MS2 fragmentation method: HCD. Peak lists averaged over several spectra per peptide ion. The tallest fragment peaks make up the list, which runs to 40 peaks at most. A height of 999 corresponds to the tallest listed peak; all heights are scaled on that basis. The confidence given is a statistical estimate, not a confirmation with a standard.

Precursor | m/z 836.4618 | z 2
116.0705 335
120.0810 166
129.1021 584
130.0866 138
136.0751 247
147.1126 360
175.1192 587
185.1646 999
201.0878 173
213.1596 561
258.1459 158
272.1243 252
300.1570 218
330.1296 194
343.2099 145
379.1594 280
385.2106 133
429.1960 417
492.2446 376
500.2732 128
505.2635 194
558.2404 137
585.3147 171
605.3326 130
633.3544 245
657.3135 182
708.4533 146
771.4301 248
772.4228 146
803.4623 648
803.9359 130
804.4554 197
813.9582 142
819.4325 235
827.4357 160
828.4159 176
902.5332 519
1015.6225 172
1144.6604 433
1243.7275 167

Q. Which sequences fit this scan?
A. [Methyl]-VGEEVEIVGIKETQK - 0.99

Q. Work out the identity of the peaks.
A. 129.10: y1-18 | 130.09: y1-17 | 147.11: y1 | 258.15: y2-17 | 300.16: b3 | 429.20: b4 | 505.26: y4 | 633.35: y5 | 657.31: b6 | 803.46: y7 | 804.46: y7 M+1 | 902.53: y8 | 1015.62: y9 | 1144.66: y10 | 1243.73: y11

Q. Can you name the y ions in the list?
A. y1, y4, y5, y7, y8, y9, y10 and y11.

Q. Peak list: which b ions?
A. b3, b4 and b6.

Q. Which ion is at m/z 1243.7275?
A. mz=1243.7275; ion=y11; description=the last 11 residues (VEIVGIKETQK), charge 1+